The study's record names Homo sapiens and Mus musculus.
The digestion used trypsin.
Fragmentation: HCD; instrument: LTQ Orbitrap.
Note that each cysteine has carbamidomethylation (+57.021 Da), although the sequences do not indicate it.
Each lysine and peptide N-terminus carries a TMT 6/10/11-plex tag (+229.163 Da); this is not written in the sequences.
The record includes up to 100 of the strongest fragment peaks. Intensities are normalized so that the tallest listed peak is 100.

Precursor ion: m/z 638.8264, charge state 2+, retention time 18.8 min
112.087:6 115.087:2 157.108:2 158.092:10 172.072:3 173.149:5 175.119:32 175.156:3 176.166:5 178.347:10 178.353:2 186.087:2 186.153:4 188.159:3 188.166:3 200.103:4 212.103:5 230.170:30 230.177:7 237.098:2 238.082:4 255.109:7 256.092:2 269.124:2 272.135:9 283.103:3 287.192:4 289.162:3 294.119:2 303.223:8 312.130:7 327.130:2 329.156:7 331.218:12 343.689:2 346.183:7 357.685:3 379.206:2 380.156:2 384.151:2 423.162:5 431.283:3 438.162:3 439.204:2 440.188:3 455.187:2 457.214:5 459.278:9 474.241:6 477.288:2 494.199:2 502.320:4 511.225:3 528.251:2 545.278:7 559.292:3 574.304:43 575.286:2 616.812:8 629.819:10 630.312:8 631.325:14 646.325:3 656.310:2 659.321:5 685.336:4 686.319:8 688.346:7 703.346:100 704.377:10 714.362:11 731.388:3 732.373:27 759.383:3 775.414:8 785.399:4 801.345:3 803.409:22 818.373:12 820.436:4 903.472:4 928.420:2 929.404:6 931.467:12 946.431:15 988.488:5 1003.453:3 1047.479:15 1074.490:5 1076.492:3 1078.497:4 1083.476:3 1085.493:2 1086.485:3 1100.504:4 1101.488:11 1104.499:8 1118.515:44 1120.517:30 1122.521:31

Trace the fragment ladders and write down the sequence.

In neutral form, the 2+ precursor at m/z 638.8264 has a mass of 1275.638 Da.

y ladder from the C-terminus, baseline water + proton = 19.018:
y1 175.119: +156.101 = R
y2 289.162: +114.043 = N
y3 346.183: +57.021 = G
y4 474.241: +128.058 = Q
y5 545.278: +71.037 = A
y6 646.325: +101.047 = T
y7 703.346: +57.021 = G
y8 818.373: +115.027 = D
y9 946.431: +128.058 = Q
Whole peptide (MH+) minus the last y ion: 330.21 = T with the terminal +229.16

The b series goes from the N-terminus, and its starting value is a proton (1.007):
b1 331.218: +330.211 = T with the terminal +229.16
b2 459.278: +128.060 = Q
b3 574.304: +115.026 = D
b4 631.325: +57.021 = G
b5 732.373: +101.048 = T
b6 803.409: +71.036 = A
b7 931.467: +128.058 = Q
b8 988.488: +57.021 = G
Whole peptide (MH+, less water) minus the last b ion: 270.15 = a gap consistent with N + R

The sequence assigned to this spectrum is TQDGTAQGNR, and its computed mass is 1275.637 Da.

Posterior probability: 0.99
Peak assignments: [(112.087, "imm. R-NH3"), (157.108, "y1-H2O"), (158.092, "y1-NH3"), (172.072, "int(GN)"), (175.119, "y1"), (186.087, "int(QG)"), (200.103, "int(AQ)"), (230.170, "cleaved tag"), (272.135, "y2-NH3"), (289.162, "y2"), (303.223, "a1"), (329.156, "y3-NH3"), (331.218, "b1"), (346.183, "y3"), (431.283, "a2"), (457.214, "y4-NH3"), (459.278, "b2"), (474.241, "y4"), (528.251, "y5-NH3"), (545.278, "y5"), (574.304, "b3"), (629.819, "p-H2O++"), (630.312, "p-NH3++"), (631.325, "b4"), (646.325, "y6"), (685.336, "y7-H2O"), (686.319, "y7-NH3"), (703.346, "y7"), (704.377, "a5"), (714.362, "b5-H2O"), (732.373, "b5"), (775.414, "a6"), (785.399, "b6-H2O"), (801.345, "y8-NH3"), (803.409, "b6"), (818.373, "y8"), (903.472, "a7"), (928.420, "y9-H2O"), (929.404, "y9-NH3"), (931.467, "b7"), (946.431, "y9"), (988.488, "b8")]